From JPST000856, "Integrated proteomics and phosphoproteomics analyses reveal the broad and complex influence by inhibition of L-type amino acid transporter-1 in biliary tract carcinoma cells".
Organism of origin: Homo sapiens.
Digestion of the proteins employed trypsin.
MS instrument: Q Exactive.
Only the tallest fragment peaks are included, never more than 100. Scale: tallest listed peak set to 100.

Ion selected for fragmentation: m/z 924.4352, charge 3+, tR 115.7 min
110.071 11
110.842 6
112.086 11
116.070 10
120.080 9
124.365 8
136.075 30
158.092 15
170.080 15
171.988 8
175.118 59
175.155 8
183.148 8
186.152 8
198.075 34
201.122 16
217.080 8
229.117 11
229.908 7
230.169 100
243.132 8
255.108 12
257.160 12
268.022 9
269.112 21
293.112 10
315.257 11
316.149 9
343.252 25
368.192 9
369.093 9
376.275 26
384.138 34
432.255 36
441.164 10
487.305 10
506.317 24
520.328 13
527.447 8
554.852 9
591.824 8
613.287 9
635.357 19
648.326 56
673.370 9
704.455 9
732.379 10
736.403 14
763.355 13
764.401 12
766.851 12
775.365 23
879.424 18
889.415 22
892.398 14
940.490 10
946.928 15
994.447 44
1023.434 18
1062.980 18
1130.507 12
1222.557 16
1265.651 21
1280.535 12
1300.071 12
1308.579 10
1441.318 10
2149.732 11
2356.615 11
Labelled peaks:
* 175.118 = y1+ +R
* 432.255 = y4+ +GTV
* 648.326 = y6+ +SE
* 763.355 = y7+ +D
* 892.398 = y8+ +E
* 1023.434 = y9+ +M
* 1280.535 = y11+ +EQ
* 775.365 = y13++ +RL
* 889.415 = y15++ +LD
* 946.928 = y16++ +D
* 343.252 = b1+ +[+229.1629]-L
* 506.317 = b2+ +Y
* 635.357 = b3+ +E
* 764.401 = b4+ +E
* 879.424 = b5+ +D
* 994.447 = b6+ +D
* 1222.557 = b8+ +LD
* 158.092 = y1-NH3+
* 257.160 = y2-NH3+
* 316.149 = y6-NH3++
* 766.851 = y13-NH3++
* 315.257 = a1+
* 736.403 = a4+
* 201.122 = TV internal
* 217.080 = SE internal
* 229.117 = DL internal
* 243.132 = LE internal
* 293.112 = YE internal
* 112.086 = immonium R-NH3
* 136.075 = immonium Y
* 230.169 = cleaved tag
Possible sequences:
#1 [+229.1629]-LYEEDDLDRLEQMEDSEGTVR [high, 99%]
Modified residues: a TMT 6/10/11-plex tag on the N-terminus
Molecular formula: C112[13C]4H184N29[15N]O46S
Theoretical neutral mass: 2770.2806 Da
Precursor error: +1.1 ppm
Taxon: Homo sapiens
Measured neutral mass: 2770.284 Da